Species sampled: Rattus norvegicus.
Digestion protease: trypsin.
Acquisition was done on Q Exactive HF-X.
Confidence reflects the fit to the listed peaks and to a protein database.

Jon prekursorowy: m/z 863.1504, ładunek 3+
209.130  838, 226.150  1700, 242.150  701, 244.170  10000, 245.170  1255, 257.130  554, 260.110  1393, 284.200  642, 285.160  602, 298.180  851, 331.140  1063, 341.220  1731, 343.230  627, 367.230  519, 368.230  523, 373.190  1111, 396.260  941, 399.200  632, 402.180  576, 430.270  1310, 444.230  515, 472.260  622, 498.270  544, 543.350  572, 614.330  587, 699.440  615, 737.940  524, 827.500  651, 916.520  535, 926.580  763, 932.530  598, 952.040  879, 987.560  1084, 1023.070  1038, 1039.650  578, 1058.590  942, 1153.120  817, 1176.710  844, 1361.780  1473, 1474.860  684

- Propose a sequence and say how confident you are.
  1) AVLGMAAAADELLGQHLVQGVISVPK | 99%

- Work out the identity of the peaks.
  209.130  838 [?], 226.150  1700 [?], 242.150  701 [?], 244.170  10000 [y2], 245.170  1255 [?], 257.130  554 [?], 260.110  1393 [?], 284.200  642 [b3], 285.160  602 [?], 298.180  851 [?], 331.140  1063 [?], 341.220  1731 [b4], 343.230  627 [y3], 367.230  519 [?], 368.230  523 [?], 373.190  1111 [int. LGMA], 396.260  941 [?], 399.200  632 [?], 402.180  576 [?], 430.270  1310 [y4], 444.230  515 [?], 472.260  622 [b5], 498.270  544 [?], 543.350  572 [y5], 614.330  587 [b7], 699.440  615 [y7], 737.940  524 [y14++], 827.500  651 [y8], 916.520  535 [y17++], 926.580  763 [y9], 932.530  598 [?], 952.040  879 [y18++], 987.560  1084 [y19++], 1023.070  1038 [y20++], 1039.650  578 [y10], 1058.590  942 [y21++], 1153.120  817 [?], 1176.710  844 [y11], 1361.780  1473 [y13], 1474.860  684 [y14]

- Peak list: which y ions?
  y2, y3, y4, y5, y7, y8, y9, y10, y11, y13, y14, y17, y18, y19, y20 and y21.

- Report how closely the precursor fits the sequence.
  +3.5 ppm, based on a calculated m/z of 863.1474.